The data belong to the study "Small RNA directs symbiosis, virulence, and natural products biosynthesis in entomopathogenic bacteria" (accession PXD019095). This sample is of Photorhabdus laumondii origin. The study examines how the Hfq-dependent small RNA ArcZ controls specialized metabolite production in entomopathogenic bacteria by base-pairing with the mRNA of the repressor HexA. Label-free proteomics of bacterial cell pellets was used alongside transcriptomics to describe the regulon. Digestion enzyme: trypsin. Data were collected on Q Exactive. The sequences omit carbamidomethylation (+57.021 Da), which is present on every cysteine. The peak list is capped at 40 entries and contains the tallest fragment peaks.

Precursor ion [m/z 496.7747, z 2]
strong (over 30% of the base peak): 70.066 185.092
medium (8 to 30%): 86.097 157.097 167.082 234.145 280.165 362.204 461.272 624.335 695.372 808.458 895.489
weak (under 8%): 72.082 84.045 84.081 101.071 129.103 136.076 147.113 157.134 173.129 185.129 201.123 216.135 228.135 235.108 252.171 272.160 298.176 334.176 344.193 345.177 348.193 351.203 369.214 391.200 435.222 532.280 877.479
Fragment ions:
147.113 → y1
234.145 → y2
362.204 → y3
461.272 → y4
624.335 → y5
695.372 → y6
348.193 → y6^2
808.458 → y7
895.489 → y8
185.092 → b2
298.176 → b3
369.214 → b4
532.280 → b5
129.103 → y1-H2O
216.135 → y2-H2O
344.193 → y3-H2O
345.177 → y3-NH3
877.479 → y8-H2O
167.082 → b2-H2O
280.165 → b3-H2O
351.203 → b4-H2O
157.097 → a2
157.134 → int(LA-CO)
173.129 → int(SL-CO)
185.129 → int(LA)
201.123 → int(SL)
228.135 → int(VQ)
235.108 → int(AY)
272.160 → int(SLA)
334.176 → int(AYV)
391.200 → int(YVQ)
435.222 → int(SLAY)
70.066 → imm(P)
72.082 → imm(V)
84.045 → imm(Q-NH3)
84.081 → imm(K-NH3)
86.097 → imm(L/I)
101.071 → imm(Q)
136.076 → imm(Y)
Candidate: PSLAYVQSK
Posterior probability: 99%
Modified residues: none
Chemical formula: C45H73N11O14
Error: +1.0 ppm
Share of listed intensity explained: 100%
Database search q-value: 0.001
Residues whose order the peaks leave open: none